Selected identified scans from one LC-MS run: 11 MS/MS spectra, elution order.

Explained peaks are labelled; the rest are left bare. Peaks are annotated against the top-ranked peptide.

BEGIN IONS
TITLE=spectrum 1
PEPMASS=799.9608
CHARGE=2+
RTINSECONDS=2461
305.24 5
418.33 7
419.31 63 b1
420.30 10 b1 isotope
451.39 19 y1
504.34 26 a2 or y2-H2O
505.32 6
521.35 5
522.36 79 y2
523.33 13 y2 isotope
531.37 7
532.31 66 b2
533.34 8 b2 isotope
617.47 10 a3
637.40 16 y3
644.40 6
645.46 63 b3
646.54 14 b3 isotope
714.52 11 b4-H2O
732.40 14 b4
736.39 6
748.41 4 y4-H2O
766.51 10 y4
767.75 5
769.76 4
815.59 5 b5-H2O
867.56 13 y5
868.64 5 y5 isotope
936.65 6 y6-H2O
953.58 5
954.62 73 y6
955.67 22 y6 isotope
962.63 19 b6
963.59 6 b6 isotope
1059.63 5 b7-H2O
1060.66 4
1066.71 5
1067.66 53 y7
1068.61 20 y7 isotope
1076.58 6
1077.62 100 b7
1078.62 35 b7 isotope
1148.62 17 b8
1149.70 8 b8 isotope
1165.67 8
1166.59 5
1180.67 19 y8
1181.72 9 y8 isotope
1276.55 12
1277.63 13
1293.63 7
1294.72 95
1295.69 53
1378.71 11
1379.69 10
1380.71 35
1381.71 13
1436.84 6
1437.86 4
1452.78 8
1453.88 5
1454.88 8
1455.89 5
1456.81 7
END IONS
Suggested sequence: [iTRAQ8plex]-NIISTEDAK[iTRAQ8plex]
P(correct): 0.99
Mass error: -4.1 ppm
Cleavages seen: 8 of 8
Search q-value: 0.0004
Measured neutral mass: 1597.907 Da

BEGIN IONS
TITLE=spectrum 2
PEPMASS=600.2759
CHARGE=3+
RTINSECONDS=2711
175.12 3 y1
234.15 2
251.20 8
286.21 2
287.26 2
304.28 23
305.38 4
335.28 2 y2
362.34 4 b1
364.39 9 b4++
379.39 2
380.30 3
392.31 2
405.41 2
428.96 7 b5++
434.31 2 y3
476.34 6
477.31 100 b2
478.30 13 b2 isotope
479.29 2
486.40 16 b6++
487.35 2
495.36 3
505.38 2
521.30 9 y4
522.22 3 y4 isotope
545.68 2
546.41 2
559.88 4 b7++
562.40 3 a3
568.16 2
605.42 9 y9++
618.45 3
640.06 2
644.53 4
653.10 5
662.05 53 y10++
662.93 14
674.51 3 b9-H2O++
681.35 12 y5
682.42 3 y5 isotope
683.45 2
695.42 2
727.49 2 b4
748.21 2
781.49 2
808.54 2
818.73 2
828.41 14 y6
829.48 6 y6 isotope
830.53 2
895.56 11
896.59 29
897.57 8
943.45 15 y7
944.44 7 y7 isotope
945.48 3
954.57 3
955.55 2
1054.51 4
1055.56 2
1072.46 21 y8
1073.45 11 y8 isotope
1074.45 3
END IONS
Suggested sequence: [iTRAQ8plex]-GDIHEDFC[Carbamidomethyl]SVC[Carbamidomethyl]R
P(correct): 0.99
Mass error: -1.2 ppm
Cleavages seen: 11 of 11
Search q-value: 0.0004
Measured neutral mass: 1797.806 Da

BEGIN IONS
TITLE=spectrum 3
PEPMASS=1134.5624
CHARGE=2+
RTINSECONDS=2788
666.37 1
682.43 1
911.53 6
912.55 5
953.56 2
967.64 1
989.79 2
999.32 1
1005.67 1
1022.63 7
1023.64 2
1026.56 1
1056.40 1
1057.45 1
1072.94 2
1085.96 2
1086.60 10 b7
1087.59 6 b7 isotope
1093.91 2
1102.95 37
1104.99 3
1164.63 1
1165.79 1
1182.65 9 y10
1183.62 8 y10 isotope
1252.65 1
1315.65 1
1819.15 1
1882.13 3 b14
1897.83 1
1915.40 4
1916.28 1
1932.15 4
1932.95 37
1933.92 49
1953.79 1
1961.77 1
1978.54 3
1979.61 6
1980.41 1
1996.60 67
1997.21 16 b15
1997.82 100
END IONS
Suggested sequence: [iTRAQ8plex]-TLFGTM[Oxidation]DTQPPRSEDPR
P(correct): 0.90
Mass error: -2.5 ppm
Cleavages seen: 3 of 16
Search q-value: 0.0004
Measured neutral mass: 2267.110 Da

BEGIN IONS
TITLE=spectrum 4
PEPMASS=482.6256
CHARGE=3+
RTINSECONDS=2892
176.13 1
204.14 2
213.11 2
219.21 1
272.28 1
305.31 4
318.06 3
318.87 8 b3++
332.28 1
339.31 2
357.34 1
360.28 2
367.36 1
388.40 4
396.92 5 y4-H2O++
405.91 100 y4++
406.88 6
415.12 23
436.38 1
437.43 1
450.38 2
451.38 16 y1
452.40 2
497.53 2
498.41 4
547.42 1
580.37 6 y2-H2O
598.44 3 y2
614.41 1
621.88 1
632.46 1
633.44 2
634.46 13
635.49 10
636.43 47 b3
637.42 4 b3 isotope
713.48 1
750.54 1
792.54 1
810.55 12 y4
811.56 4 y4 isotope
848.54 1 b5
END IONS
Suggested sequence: [iTRAQ8plex]-FAIPDFK[iTRAQ8plex]
P(correct): 0.99
Mass error: +0.7 ppm
Cleavages seen: 3 of 6
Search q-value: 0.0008
Measured neutral mass: 1444.855 Da

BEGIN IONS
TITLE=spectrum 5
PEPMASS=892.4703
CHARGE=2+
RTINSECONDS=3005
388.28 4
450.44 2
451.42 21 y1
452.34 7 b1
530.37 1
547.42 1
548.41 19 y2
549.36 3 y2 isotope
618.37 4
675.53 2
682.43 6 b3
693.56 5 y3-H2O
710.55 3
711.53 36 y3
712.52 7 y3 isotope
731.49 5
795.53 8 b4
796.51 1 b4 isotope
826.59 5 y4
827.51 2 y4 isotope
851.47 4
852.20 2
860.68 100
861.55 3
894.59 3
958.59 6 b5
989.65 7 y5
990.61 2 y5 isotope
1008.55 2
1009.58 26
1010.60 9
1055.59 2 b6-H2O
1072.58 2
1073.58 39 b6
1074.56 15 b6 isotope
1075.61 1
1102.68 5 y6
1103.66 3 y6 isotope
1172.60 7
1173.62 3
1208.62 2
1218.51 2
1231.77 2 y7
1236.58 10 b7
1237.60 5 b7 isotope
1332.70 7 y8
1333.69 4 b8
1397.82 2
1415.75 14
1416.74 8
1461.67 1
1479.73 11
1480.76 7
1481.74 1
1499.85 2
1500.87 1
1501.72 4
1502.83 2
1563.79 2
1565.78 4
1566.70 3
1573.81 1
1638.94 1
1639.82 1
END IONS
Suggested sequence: [iTRAQ8plex]-M[Oxidation]TELYDYPK[iTRAQ8plex]
P(correct): 0.99
Mass error: -3.5 ppm
Cleavages seen: 8 of 8
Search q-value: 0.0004
Measured neutral mass: 1782.926 Da

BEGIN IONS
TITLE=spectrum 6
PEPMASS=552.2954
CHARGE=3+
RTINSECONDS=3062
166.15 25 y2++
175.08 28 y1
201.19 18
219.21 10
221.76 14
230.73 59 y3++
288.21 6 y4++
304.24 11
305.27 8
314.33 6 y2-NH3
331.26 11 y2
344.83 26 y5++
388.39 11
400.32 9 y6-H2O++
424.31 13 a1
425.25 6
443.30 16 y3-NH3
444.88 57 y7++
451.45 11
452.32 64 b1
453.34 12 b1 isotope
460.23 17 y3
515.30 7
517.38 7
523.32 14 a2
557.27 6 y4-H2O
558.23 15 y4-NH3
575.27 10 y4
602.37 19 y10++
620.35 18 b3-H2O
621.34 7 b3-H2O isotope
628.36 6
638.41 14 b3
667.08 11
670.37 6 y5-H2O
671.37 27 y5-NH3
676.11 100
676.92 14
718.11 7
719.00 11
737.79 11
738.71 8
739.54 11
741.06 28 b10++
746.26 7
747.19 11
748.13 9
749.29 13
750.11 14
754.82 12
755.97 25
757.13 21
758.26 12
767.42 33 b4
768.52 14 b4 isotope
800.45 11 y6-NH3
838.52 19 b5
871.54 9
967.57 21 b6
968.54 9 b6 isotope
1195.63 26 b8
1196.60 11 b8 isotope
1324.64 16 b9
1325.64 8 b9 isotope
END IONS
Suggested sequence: [iTRAQ8plex]-FVSEAELDERR
P(correct): 0.99
Mass error: +0.9 ppm
Cleavages seen: 9 of 10
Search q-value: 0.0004
Measured neutral mass: 1653.864 Da

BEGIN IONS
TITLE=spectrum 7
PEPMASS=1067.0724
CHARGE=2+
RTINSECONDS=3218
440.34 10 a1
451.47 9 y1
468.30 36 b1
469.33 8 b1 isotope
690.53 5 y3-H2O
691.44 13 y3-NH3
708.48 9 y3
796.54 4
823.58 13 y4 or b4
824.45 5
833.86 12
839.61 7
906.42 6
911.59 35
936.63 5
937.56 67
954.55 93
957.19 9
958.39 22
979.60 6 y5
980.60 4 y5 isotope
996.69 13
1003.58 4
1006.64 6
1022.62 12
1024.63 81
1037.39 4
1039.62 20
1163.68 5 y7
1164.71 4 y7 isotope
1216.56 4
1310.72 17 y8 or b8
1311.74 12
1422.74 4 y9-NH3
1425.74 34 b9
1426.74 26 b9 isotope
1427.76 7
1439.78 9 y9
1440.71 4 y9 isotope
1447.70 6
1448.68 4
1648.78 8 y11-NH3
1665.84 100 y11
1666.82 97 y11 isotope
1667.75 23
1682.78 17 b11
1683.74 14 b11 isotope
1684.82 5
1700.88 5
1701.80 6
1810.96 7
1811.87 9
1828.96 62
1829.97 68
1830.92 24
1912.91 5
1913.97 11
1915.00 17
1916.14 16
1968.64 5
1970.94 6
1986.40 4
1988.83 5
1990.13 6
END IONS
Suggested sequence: [iTRAQ8plex]-YPEEFALRDQEK[iTRAQ8plex]
P(correct): 0.99
Mass error: -2.9 ppm
Cleavages seen: 6 of 11
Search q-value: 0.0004
Measured neutral mass: 2132.130 Da

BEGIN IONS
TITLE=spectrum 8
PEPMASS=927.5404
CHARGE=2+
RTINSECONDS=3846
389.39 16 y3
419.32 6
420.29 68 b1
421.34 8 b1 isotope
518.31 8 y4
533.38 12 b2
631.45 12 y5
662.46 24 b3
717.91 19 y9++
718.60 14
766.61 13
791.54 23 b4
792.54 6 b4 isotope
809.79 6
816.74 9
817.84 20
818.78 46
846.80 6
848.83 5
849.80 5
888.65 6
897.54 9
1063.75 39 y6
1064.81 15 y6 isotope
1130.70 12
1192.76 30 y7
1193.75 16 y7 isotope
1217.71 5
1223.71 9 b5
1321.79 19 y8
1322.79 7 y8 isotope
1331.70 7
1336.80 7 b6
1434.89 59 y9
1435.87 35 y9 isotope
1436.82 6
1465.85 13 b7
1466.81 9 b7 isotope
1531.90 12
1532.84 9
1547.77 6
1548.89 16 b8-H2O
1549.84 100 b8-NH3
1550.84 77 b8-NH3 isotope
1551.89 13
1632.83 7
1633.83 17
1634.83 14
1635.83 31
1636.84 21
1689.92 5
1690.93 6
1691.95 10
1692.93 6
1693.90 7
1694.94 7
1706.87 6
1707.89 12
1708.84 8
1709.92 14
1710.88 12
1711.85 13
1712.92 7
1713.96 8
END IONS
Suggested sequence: [iTRAQ8plex]-DLEEK[iTRAQ8plex]LETLR
P(correct): 0.99
Mass error: -3.1 ppm
Cleavages seen: 7 of 9
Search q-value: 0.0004
Measured neutral mass: 1853.066 Da

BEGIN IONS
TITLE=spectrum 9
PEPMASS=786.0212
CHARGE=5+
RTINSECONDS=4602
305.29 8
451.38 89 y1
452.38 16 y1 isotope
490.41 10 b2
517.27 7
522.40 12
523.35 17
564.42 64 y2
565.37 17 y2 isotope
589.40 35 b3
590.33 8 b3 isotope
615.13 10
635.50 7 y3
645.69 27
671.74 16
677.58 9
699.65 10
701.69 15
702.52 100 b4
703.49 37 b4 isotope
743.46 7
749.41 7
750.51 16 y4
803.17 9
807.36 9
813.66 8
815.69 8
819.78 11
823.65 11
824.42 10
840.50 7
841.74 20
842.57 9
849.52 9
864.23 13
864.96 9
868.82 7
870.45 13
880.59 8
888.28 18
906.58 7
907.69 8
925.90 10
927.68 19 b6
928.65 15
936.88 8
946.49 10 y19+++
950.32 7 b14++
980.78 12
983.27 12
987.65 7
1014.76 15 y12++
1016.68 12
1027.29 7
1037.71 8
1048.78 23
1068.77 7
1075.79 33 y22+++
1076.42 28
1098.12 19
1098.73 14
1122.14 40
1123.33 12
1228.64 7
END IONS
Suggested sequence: [iTRAQ8plex]-NAVIPQYQALFSM[Oxidation]DK[iTRAQ8plex]C[Carbamidomethyl]ELNVTEDALK[iTRAQ8plex]
P(correct): 0.90
Mass error: -0.9 ppm
Cleavages seen: 10 of 25
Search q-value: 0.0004
Measured neutral mass: 3925.070 Da

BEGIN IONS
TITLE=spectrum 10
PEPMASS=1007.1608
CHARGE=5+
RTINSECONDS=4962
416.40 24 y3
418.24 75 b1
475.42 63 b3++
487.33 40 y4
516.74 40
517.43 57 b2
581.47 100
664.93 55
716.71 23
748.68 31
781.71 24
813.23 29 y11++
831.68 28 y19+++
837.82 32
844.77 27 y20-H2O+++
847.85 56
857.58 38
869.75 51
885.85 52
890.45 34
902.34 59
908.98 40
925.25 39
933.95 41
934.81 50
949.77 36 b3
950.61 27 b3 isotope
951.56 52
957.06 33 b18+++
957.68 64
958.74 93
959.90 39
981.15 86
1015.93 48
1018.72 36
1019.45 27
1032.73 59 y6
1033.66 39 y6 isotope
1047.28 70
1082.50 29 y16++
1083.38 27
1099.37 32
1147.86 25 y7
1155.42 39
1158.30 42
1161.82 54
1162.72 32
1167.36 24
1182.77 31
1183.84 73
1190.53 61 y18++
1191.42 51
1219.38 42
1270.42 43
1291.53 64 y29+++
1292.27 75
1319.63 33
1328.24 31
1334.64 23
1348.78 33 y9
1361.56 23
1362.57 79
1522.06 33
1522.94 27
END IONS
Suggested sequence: [iTRAQ8plex]-IVK[iTRAQ8plex]PNGEK[iTRAQ8plex]PDEFESGISQALLELEM[Oxidation]NSDLK[iTRAQ8plex]AQLR
P(correct): 0.99
Mass error: +0.1 ppm
Cleavages seen: 13 of 33
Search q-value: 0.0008
Measured neutral mass: 5030.768 Da

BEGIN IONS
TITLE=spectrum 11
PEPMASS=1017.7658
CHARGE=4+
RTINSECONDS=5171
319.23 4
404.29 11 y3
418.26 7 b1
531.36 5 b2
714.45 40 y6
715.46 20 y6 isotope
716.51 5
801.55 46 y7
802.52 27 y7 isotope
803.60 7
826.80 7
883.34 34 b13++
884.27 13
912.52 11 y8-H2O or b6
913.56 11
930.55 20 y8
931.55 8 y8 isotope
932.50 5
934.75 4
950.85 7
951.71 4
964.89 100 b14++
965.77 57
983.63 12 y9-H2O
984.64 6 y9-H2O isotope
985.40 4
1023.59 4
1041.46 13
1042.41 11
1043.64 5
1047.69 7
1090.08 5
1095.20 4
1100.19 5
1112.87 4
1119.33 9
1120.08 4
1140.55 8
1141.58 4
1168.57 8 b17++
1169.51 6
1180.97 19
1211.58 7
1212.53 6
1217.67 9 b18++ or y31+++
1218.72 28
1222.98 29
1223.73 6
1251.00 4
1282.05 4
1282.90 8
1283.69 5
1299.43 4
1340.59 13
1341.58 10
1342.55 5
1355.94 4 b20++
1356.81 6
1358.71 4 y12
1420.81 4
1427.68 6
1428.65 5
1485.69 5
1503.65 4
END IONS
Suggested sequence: [iTRAQ8plex]-LLPGQVLHM[Oxidation]VNELYPYM[Oxidation]VEFEEVAESPNVTQR
P(correct): 0.90
Mass error: +0.3 ppm
Cleavages seen: 10 of 31
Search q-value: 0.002
Measured neutral mass: 4067.034 Da

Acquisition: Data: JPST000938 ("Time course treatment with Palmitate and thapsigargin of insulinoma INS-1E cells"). organism=Rattus rattus. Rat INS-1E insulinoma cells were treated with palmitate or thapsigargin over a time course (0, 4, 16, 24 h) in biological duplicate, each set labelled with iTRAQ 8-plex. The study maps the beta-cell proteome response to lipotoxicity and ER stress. Experimental condition: material: INS-1E insulinoma cells; strain: INS-1E. Peptides were produced with trypsin as the protease. MS/MS on LTQ Orbitrap Velos, fragmentation by CID. The fragment scans are low resolution (about ±0.5 m/z).